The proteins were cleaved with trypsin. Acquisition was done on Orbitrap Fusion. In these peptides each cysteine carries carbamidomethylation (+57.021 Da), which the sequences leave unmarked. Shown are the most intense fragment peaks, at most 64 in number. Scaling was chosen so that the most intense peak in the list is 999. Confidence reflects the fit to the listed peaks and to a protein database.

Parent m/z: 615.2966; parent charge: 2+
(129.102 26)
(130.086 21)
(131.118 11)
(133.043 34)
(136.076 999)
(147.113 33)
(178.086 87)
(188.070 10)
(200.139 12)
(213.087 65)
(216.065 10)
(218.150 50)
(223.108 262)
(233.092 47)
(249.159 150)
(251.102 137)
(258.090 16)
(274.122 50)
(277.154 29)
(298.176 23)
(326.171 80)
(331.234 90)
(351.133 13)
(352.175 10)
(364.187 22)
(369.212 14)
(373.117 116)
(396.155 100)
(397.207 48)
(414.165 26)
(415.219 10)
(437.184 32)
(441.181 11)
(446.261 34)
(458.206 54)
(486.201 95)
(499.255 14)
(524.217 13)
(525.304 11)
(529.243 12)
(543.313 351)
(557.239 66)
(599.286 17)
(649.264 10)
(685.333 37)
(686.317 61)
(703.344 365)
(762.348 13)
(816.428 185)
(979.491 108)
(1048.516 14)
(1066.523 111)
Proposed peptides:
1. YSYICPDIAK, high
Mods: only the fixed ones
Error: -0.9 ppm
Intensity explained: 91%
Cleavages seen: 9 of 9
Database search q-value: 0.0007
Precursor neutral mass: 1228.579 Da
Order taken from the database: none
Fragment assignments: 129.102 y(1)-H2O | 130.086 y(1)-NH3 | 133.043 immonium C(cam) | 136.076 immonium Y | 147.113 y(1) | 200.139 y(2)-H2O | 213.087 int PD | 218.150 y(2) | 223.108 a(2) | 233.092 b(2)-H2O | 249.159 int YI-CO | 251.102 b(2) | 258.090 int CP | 274.122 int IC | 277.154 int YI | 326.171 int PDI | 331.234 y(3) | 352.175 y(6)++ | 364.187 int SYI | 373.117 int CPD | 396.155 b(3)-H2O | 397.207 int PDIA | 414.165 b(3) | 437.184 int YIC | 446.261 y(4) | 486.201 int ICPD | 524.217 int SYIC | 525.304 y(5)-H2O | 543.313 y(5) | 685.333 y(6)-H2O | 686.317 y(6)-NH3 | 703.344 y(6) | 816.428 y(7) | 979.491 y(8) | 1048.516 y(9)-H2O | 1066.523 y(9)